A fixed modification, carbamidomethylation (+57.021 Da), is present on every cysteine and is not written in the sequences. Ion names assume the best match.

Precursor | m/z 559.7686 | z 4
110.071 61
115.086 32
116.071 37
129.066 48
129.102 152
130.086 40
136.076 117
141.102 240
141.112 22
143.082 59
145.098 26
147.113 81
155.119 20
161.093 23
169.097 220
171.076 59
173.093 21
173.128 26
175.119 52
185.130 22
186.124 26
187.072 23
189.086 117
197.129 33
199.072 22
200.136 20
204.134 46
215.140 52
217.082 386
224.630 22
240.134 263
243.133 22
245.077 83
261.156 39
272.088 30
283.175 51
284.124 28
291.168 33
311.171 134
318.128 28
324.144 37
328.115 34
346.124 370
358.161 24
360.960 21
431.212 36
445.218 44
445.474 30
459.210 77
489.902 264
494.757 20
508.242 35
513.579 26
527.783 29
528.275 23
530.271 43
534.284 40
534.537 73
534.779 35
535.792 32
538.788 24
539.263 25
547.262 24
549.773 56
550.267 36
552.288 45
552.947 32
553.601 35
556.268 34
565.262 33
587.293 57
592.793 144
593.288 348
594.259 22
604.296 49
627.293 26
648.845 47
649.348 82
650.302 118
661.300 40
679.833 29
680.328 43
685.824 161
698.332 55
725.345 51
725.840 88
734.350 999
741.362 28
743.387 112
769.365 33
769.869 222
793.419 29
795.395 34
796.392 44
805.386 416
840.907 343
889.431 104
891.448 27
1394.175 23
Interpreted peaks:
y1	147.113
y2	204.134
y3	261.156
y7	604.296
y8	741.362
y12 2+	592.793
y13 2+	650.302
y14 2+	685.824
y15 2+	734.350
y15 3+	489.902
y16 2+	769.869
y16 3+	513.579
y17 2+	805.386
y18 2+	840.907
y19 2+	889.431
y19 3+	593.288
b2	217.082
b3	346.124
b4	459.210
b5	556.268
b6	627.293
b7	698.332
b8	769.365
y1-H2O	129.102
y1-NH3	130.086
y2-H2O	186.124
y15-H2O 2+	725.345
y15-NH3 2+	725.840
y17-H2O 2+	796.392
b2-H2O	199.072
b3-H2O	328.115
b7-H2O	680.328
a2	189.086
a3	318.128
a4	431.212
AA-CO internal	115.086
AG internal	129.066
PA-CO internal	141.102
AA internal	143.082
PA internal	169.097
AD internal	187.072
EL-CO internal	215.140
PAA internal	240.134
EL internal	243.133
DE internal	245.077
PAD internal	284.124
PAAA internal	311.171
DEL internal	358.161
imm(H)	110.071
Best candidate: TDELPAAAPADSAREHGSQAGGK 99%
Theoretical neutral mass: 2235.0516 Da
Precursor error: -2.8 ppm
Intensity explained: 77%
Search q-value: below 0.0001
Protein: Clustered mitochondria protein homolog (Cluh, A0A0R4J140)
Protein positions: 5-27
Species: Mus musculus
Residues the ladder does not order: T1-D2, S12-E15, G17-A20

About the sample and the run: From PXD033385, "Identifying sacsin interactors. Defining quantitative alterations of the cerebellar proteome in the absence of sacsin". Species listed for the study: Homo sapiens and Mus musculus. Experimental condition: strain: C57BL/6; material: cerebellum; genotype: wild type; extract: whole tissue lysate (8 M urea); method: Orbitrap Exploris 480. The peptides result from digestion with trypsin. The fragments were produced by HCD.